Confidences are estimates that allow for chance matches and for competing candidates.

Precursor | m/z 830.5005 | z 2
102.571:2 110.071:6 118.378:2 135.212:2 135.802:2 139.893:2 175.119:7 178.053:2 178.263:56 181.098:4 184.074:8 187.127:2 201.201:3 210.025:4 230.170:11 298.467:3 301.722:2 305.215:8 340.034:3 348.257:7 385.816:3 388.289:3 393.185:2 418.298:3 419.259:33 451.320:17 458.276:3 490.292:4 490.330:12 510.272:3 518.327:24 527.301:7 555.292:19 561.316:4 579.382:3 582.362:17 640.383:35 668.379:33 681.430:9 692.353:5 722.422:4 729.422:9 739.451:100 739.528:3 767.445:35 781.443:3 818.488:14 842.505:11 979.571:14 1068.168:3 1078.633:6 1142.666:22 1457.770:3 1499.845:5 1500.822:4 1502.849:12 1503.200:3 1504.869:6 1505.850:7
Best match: [TMTpro]-NVPNLHVMK[TMTpro] (99%)
Error: +4.6 ppm | Explained intensity: 33% | Bonds covered: 7 of 8 | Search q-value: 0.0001
Identified fragments:
Imm-H 110.071
tag ion 305.215
b(1) 419.259
y(1) 451.320
a(2) 490.330
b(2) 518.327
int PNLHV 561.316
y(2) 582.362
y(3) 681.430
int PNLHVM 692.353
b(4) 729.422
y(4) 818.488
b(5) 842.505
b(6) 979.571
b(7) 1078.633
y(7) 1142.666

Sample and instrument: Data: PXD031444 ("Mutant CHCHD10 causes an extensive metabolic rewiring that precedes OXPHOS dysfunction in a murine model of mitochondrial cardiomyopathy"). Sample from Mus musculus. Sample details: material: heart. The peptides come from proteins digested with trypsin. Precursors were fragmented using HCD; instrument: Orbitrap Fusion Lumos.